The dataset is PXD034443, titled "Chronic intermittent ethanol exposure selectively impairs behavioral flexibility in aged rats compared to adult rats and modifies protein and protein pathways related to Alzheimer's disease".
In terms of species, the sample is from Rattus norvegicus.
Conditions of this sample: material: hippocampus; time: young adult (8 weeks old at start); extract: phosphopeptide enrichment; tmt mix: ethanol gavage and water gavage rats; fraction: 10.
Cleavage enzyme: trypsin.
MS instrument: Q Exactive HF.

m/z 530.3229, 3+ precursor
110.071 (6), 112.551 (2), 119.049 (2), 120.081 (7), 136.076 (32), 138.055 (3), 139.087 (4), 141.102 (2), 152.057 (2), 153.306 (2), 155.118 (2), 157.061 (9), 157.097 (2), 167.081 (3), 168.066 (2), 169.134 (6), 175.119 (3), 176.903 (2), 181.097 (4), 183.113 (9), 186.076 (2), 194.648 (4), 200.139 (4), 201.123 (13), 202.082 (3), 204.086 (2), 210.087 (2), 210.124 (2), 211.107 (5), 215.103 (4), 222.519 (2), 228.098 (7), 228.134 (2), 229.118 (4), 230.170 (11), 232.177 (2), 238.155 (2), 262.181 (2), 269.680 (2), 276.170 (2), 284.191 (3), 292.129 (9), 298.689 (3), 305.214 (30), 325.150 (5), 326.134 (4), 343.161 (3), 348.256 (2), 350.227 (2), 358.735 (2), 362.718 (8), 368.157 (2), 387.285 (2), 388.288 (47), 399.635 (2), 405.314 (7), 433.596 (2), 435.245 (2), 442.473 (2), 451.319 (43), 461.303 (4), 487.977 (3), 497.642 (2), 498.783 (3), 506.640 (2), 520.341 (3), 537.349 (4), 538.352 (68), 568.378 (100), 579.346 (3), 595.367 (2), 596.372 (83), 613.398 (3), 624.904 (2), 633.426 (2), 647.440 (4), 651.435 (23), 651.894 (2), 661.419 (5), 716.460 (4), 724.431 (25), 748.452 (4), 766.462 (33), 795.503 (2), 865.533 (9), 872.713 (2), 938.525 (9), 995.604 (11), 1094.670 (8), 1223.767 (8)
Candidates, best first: {"K[TMTpro]YQVDLSK[TMTpro]": "80%", "[TMTpro]-KYQVDLSK[TMTpro]": "5%"}
The peaks do not settle the modification site.
Organism: Rattus norvegicus
Precursor neutral mass: 1587.947 Da
Explained peaks (top candidate): immonium Y = 136.076, internal LS-H2O = 183.113, internal QV-CO = 200.139, internal LS = 201.123, internal VD = 215.103, internal QV = 228.134, internal DL = 229.118, y2++ = 269.680, internal YQ = 292.129, b2++ = 298.689, whole tag = 305.214, internal QVD = 343.161, b3++ = 362.718, a1 = 405.314, y1 = 451.319, y2-H2O = 520.341, y2 = 538.352, a2 = 568.378, b2-NH3 = 579.346, b2 = 596.372, y3-H2O = 633.426, y3 = 651.435, b3 = 724.431, y4-H2O = 748.452, y4 = 766.462, y5 = 865.533, b5 = 938.525